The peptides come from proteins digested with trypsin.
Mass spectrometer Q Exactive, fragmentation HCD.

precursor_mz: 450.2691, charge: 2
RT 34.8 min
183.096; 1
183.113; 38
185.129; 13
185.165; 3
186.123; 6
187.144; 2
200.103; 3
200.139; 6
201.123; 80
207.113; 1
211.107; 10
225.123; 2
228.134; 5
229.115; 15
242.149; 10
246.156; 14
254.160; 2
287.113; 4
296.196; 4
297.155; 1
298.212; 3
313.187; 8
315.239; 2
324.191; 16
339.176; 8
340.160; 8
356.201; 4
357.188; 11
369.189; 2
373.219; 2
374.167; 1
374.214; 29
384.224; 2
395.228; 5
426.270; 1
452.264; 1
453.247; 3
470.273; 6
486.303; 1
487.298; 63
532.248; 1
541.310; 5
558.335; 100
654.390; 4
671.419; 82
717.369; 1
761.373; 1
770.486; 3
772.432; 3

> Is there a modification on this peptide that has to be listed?
No reportable modification.

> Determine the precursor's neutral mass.
First m/z − 1.00728, then × 2: 898.524 Da.

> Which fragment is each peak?
| m/z | ion |
|---|---|
| 246.16 | y2 +AR |
| 374.21 | y3 +Q |
| 487.30 | y4 +L |
| 558.34 | y5 +A |
| 671.42 | y6 +L |
| 770.49 | y7 +V |
| 229.12 | b2 +EV |
| 356.20 | y3-H2O |
| 357.19 | y3-NH3 |
| 470.27 | y4-NH3 |
| 541.31 | y5-NH3 |
| 211.11 | b2-H2O |
| 324.19 | b3-H2O |
| 395.23 | b4-H2O |
| 201.12 | a2 |
| 185.13 | internal LA |
| 200.10 | internal QA |
| 242.15 | internal LQ |
| 298.21 | internal LAL |
| 313.19 | internal ALQ |
| 384.22 | internal ALQA |
| 426.27 | internal LALQ |

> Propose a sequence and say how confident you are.
EVLALQAR 99%

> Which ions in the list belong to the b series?
b2.

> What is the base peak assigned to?
The signal at m/z 558.335 corresponds to y5, namely the last 5 residues (ALQAR), charge 1+.